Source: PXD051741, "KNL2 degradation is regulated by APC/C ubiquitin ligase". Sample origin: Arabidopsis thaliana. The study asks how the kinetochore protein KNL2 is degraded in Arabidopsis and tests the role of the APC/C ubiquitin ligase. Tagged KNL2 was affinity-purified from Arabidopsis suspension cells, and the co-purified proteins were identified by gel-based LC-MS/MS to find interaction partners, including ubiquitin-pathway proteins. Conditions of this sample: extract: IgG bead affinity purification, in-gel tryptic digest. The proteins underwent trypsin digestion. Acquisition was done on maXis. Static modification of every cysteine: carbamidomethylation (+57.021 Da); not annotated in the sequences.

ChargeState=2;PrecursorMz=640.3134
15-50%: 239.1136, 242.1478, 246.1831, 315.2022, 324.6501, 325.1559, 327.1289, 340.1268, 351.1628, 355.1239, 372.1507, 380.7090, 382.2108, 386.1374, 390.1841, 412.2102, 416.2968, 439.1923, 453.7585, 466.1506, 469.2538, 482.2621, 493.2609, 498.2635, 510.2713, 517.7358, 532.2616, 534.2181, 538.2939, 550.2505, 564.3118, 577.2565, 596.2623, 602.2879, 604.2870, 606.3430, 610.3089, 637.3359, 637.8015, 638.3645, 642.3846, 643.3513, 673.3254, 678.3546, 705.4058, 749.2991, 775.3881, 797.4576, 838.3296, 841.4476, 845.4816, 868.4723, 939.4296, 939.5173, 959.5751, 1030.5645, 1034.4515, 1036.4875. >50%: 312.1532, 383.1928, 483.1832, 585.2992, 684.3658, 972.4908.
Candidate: (-17.03)-QDQQLVSHDVK - 0.90
Mods: cyclisation to pyroglutamate on the N-terminus; Calculated mass: 1278.6204 Da; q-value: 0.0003; Neutral mass: 1278.612 Da; Residues whose order the peaks leave open: Q1-Q3, H8-D9, V10-K11
Identified fragments:
ion	m/z
y2	246.1831
y4	498.2635
y5	585.2992
y6	684.3658
y7	797.4576
b3	355.1239
b4	483.1832
b5	596.2623
b9	1034.4515
b9²⁺	517.7358
b4-NH3	466.1506
a3	327.1289
int. SHD	340.1268
int. DQQ	372.1507
int. VSHD	439.1923